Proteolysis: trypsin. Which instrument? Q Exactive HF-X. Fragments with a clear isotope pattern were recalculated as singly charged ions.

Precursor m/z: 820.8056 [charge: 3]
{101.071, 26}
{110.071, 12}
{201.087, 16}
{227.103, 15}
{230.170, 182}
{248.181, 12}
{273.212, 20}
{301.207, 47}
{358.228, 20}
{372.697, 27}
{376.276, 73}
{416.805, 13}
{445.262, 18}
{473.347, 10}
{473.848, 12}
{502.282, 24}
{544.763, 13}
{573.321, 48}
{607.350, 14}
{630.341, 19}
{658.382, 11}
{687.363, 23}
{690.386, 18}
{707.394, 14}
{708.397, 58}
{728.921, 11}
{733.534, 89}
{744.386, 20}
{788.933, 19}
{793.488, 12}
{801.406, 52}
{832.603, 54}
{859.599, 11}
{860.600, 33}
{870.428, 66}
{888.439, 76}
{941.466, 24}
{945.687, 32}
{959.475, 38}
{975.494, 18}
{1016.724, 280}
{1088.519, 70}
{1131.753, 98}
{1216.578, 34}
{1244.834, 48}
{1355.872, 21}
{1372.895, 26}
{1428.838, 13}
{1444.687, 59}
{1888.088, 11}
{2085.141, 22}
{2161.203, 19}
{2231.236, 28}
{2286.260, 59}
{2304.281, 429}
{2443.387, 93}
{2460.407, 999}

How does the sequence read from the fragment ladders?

Precursor m/z 820.8056, charge 3+, neutral mass 2459.395 Da.

Start at 19.018 (water plus a proton) and follow the y series from the C-terminus:
y1 376.276: +357.258 = K(+229.16)
y2 733.534: +357.258 = K(+229.16)
y3 832.603: +99.069 = V
y4 945.687: +113.084 = L/I
y5 1016.724: +71.037 = A
y6 1131.753: +115.029 = D
y7 1244.834: +113.081 = L/I
y8 1372.895: +128.061 = Q
y ion 1888.088: +515.193 = a gap, left open
Last y ion to whole peptide (MH+): 572.31 = a gap, left open

Here is the b series, read from the N-terminus and starting from a proton (1.007):
b1 301.207: +300.200 = A with the terminal +229.16
b2 358.228: +57.021 = G
b3 445.262: +87.034 = S
b4 502.282: +57.020 = G
b5 573.321: +71.039 = A
b6 630.341: +57.020 = G
b7 687.363: +57.022 = G
b8 744.386: +57.023 = G
b9 801.406: +57.020 = G
b10 888.439: +87.033 = S
b11 959.475: +71.036 = A
b12 1088.519: +129.044 = E
b13 1216.578: +128.059 = Q
b15 1444.687: +228.109 = maybe D + L/I, or E + V, or M + P; order not shown
b ion 2085.141: +640.454 = a gap, left open
Subtract the last b ion from the whole peptide (MH+, less water): 357.25 = K(+229.16)

Match: [TMT6plex]-AGSGAGGGGSAEQLDALVK[TMT6plex]K[TMT6plex], calculated mass 2459.395 Da. Caveat: nothing in these steps tells L from I.

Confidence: firm, 99%
Assignments:
2460.407 → precursor+
1016.724 → y5+
230.170 → cleaved tag
1131.753 → y6+
733.534 → y2+
888.439 → b10+
376.276 → y1+
1088.519 → b12+
870.428 → b10-H2O+
1444.687 → b15+
832.603 → y3+
801.406 → b9+
1244.834 → y7+
573.321 → b5+
301.207 → b1+
959.475 → b11+
1216.578 → b13+
945.687 → y4+
1372.895 → y8+
101.071 → Imm-Q
502.282 → b4+
941.466 → b11-H2O+
687.363 → b7+
2085.141 → b19+
1355.872 → y8-NH3+
744.386 → b8+
358.228 → b2+
273.212 → a1+
630.341 → b6+
445.262 → b3+
416.805 → y3++
473.848 → y4++ 13C
1888.088 → y15+
473.347 → y4++